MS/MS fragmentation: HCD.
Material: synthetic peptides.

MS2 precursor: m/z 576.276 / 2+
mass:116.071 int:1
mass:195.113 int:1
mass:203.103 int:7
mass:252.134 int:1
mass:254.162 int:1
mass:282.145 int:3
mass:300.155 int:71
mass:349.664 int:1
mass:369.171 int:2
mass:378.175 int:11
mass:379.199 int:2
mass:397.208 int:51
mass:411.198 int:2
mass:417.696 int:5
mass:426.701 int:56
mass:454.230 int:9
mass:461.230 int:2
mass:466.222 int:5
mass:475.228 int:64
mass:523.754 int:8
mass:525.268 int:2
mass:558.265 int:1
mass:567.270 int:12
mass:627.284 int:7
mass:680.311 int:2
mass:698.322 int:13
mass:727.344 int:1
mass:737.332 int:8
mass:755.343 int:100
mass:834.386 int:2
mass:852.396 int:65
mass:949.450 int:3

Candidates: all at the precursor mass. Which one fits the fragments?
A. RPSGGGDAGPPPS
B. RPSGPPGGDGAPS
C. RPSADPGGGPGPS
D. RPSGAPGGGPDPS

A, RPSGGGDAGPPPS.

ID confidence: confident, 99%
Annotation: 195.113 PP internal; 203.103 y2; 252.134 GPP internal; 254.162 b2; 282.145 y3-H2O; 300.155 y3; 349.664 b8^2; 369.171 b9-H2O^2; 378.175 b9^2; 379.199 y4-H2O; 397.208 y4; 417.696 b10-H2O^2; 426.701 b10^2; 454.230 y5; 466.222 b11-H2O^2; 475.228 b11^2; 523.754 b12^2; 525.268 y6; 567.270 precursor-H2O^2; 627.284 b7; 680.311 b8-H2O; 698.322 b8; 727.344 a9; 737.332 b9-H2O; 755.343 b9; 834.386 b10-H2O; 852.396 b10; 949.450 b11